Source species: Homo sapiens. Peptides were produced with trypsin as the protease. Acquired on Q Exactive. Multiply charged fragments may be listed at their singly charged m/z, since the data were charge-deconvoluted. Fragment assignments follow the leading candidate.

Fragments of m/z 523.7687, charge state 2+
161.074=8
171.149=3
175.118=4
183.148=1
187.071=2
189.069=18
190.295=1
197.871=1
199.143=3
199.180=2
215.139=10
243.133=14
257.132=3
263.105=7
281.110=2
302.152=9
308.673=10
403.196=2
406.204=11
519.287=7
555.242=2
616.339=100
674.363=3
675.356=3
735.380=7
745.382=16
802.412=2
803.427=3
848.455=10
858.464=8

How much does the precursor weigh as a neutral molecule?
Multiplying (m/z − 1.00728) by 2 gives a neutral mass of 1045.523 Da.

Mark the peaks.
{"y1 +R": 175.118, "y4 +GSS": 406.204, "y5 +L": 519.287, "y6 +P": 616.339, "y6(2+)": 308.673, "y7 +E": 745.382, "y8 +L": 858.464, "b2 +GM": 189.069, "b3 +L": 302.152, "a2": 161.074, "int(LE-CO)": 215.139, "int(LE)": 243.133}

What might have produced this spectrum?
GMLEPLGSSR (0.99)

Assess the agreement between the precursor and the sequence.
Theoretical m/z 523.7686; mass error +0.2 ppm.

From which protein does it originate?
Serine/arginine repetitive matrix protein 2 (SRRM2, Q9UQ35), residues 2134 to 2143.

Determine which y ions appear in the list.
y1, y4, y5, y6, y7 and y8.